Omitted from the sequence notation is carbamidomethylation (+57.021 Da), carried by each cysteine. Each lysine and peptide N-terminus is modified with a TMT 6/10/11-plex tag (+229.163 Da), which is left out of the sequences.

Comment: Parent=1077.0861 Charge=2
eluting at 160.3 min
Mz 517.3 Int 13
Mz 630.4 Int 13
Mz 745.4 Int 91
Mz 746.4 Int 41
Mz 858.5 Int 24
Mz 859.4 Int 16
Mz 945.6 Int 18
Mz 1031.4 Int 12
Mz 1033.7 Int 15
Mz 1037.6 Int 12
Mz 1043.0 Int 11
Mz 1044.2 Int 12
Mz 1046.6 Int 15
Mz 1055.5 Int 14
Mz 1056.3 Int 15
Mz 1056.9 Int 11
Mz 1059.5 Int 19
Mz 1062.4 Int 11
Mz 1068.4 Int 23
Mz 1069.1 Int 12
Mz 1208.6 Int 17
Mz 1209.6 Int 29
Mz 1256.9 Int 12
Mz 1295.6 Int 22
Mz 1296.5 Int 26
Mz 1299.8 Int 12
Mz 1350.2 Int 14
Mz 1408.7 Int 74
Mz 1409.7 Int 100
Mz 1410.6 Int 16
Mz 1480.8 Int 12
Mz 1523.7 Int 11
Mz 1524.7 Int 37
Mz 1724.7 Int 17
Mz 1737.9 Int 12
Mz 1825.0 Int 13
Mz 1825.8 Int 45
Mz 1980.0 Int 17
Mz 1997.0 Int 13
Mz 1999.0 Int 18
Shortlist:
#1 VTSLDLSGNSLYSGLLER: 0.90
Modifications: only the fixed ones; Molecular formula: C91[13C]4H158N23[15N]O32; Monoisotopic mass: 2152.1579 Da; Precursor error: -0.1 ppm; Backbone bonds with an ion: 7 of 17; Protein's organism: Homo sapiens; Measured neutral mass: 2152.158 Da
Identified fragments: {"b3": 517.3, "b4": 630.4, "b5": 745.4, "b5 13C": 746.4, "b6": 858.5, "b6 13C": 859.4, "b7": 945.6, "y9": 1037.6, "precursor-H2O^2": 1068.4, "precursor-NH3^2": 1069.1, "y11": 1208.6, "y12": 1295.6, "b11-NH3": 1299.8, "y13": 1408.7, "y14": 1523.7, "y17": 1825.0}

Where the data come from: The sample was obtained from Homo sapiens. Proteolytic enzyme: trypsin. MS/MS on Orbitrap Fusion, fragmentation by CID. The fragment scans are low resolution (about ±0.5 m/z).